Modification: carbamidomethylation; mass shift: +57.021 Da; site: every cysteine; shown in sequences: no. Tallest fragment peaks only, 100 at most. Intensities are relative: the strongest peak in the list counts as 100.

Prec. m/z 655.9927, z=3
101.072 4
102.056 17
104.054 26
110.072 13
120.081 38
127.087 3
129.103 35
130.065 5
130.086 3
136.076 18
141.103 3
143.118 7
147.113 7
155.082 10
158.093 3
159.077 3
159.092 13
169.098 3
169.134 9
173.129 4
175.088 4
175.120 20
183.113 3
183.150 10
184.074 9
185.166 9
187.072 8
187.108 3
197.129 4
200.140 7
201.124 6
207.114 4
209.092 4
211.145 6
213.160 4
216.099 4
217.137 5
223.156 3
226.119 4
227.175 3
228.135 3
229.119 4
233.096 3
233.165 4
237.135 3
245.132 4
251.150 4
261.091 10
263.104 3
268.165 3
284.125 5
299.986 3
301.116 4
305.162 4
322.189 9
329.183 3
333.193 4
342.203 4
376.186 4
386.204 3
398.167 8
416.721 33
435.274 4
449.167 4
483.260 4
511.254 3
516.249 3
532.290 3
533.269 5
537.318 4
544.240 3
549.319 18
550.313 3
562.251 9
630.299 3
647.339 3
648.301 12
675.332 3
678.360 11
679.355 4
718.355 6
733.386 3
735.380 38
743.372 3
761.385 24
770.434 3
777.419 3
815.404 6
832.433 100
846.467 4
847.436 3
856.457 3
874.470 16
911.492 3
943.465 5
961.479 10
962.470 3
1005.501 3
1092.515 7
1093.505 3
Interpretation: AKGEFDILMEPGENIFR
Certainty: 98%
Mods: none
Elemental formula: C88H136N22O27S
Mass error: -5.2 ppm
Backbone bonds with an ion: 14 of 16
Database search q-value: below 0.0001
From protein: mRNA processing protein (NCU00395, Q7RYR5)
Position in protein: 471-487
Residues whose order the peaks leave open: A1-K2, G3-E4
Assignments:
175.120	y1
322.189	y2
435.274	y3
549.319	y4
678.360	y5
735.380	y6
832.433	y7
416.721	y7^2+
961.479	y8
1092.515	y9
200.140	b2
386.204	b4
533.269	b5
648.301	b6
761.385	b7
874.470	b8
1005.501	b9
158.093	y1-NH3
305.162	y2-NH3
532.290	y4-NH3
718.355	y6-NH3
815.404	y7-NH3
943.465	y8-H2O
183.113	b2-NH3
120.081	b3-H2O^2+
516.249	b5-NH3
743.372	b7-H2O
856.457	b8-H2O
733.386	a7
127.087	internal-PG-CO
155.082	internal-PG
159.077	internal-GE-CO
187.072	internal-GE
201.124	internal-DI-CO
217.137	internal-LM-CO
227.175	internal-IL
228.135	internal-NI
229.119	internal-DI
233.096	internal-ME-CO
245.132	internal-LM
261.091	internal-ME
263.104	internal-FD
284.125	internal-EPG
301.116	internal-GEN
342.203	internal-DIL
376.186	internal-FDI
398.167	internal-PGEN
449.167	internal-GEFD
511.254	internal-PGENI
102.056	imm. E
104.054	imm. M

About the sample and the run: The sample was obtained from Neurospora crassa. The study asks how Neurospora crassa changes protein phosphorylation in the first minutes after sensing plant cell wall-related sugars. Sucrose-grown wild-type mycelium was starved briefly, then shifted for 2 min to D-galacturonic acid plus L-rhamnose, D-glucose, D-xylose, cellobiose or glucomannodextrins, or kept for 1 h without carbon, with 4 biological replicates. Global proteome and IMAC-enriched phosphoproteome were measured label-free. Conditions of this sample: strain: FGSC 2489; genotype: wild type; medium: Vogel's salts, pre-grown on 2% sucrose; treatment: cellobiose; dose: 0.5%; time: 2 minute. Cleavage enzyme: trypsin. The mass spectrometer was Q Exactive.